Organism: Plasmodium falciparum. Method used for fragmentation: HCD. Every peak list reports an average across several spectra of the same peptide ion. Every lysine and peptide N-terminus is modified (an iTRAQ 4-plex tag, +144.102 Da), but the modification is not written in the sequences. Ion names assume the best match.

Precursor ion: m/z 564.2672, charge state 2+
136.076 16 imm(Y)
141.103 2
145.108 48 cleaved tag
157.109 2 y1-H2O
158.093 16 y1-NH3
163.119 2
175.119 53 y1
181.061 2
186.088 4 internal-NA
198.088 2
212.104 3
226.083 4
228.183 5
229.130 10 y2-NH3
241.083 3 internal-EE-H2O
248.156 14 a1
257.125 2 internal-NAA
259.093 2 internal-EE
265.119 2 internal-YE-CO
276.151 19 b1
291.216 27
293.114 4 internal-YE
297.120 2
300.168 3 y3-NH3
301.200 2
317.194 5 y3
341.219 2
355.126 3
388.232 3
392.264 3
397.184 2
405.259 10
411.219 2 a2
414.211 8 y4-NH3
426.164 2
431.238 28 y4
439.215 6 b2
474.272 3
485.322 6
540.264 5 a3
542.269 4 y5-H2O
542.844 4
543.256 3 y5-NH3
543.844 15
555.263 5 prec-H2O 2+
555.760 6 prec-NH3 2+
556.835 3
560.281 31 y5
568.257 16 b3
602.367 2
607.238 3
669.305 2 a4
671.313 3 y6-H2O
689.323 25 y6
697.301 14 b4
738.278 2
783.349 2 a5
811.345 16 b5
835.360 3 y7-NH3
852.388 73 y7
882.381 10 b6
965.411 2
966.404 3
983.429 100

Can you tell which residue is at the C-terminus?
R, arginine.

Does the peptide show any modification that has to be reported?
None.

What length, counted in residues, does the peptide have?
It contains 8 residues.

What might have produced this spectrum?
1) MYEENAAR [confident]

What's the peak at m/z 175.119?
For m/z 175.119, the assignment is y1: the last residue (R), charge 1+.